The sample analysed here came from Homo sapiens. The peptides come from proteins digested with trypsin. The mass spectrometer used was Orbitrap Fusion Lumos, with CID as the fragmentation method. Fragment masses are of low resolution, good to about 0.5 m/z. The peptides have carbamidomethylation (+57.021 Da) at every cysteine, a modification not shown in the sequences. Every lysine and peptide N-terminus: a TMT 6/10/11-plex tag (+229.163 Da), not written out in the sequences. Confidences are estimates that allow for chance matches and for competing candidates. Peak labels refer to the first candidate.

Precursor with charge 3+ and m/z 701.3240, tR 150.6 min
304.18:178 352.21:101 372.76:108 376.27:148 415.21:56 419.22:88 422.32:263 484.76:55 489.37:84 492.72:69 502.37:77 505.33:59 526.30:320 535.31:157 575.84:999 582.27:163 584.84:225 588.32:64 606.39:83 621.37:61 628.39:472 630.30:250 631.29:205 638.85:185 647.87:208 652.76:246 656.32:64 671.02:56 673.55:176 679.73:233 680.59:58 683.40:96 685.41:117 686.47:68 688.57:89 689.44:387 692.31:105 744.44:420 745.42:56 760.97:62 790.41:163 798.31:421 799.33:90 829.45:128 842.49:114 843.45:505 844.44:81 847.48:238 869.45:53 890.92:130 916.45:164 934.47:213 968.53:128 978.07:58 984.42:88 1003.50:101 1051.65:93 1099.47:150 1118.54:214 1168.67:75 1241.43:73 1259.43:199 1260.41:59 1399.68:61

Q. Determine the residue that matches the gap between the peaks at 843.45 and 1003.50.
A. They sit 160.05 apart, and that matches cysteine (C) with carbamidomethylation (residue mass 160.03).

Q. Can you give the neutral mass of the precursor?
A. Computed: 2100.950 Da. Method: (m/z − 1.00728) × 3.

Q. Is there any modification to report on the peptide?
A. None to report.

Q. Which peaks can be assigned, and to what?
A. 304.18: y(2); 419.22: y(3); 422.32: b(5) 2+; 492.72: y(7) 2+; 502.37: b(6) 2+; 582.27: y(4); 621.37: y(9)-H2O 2+; 630.30: y(9) 2+; 652.76: b(8) 2+; 679.73: y(10) 2+; 744.44: b(4); 745.42: b(4) iso1; 760.97: b(10) 2+; 798.31: y(6); 799.33: y(6) iso1; 842.49: b(11) 2+; 843.45: b(5); 844.44: b(5) iso1; 890.92: b(12)-H2O 2+; 984.42: y(7); 1003.50: b(6); 1099.47: y(8); 1118.54: b(7); 1241.43: y(9)-H2O; 1259.43: y(9); 1260.41: y(9) iso1

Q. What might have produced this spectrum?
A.
1) CLQIVCDWTDYDER (near certain)

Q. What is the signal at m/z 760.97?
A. The ion observed at m/z 760.97 is b(10) 2+. It represents the first 10 residues (CLQIVCDWTD), charge 2+.

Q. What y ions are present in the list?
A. y2, y3, y4, y6, y7, y8, y9 and y10.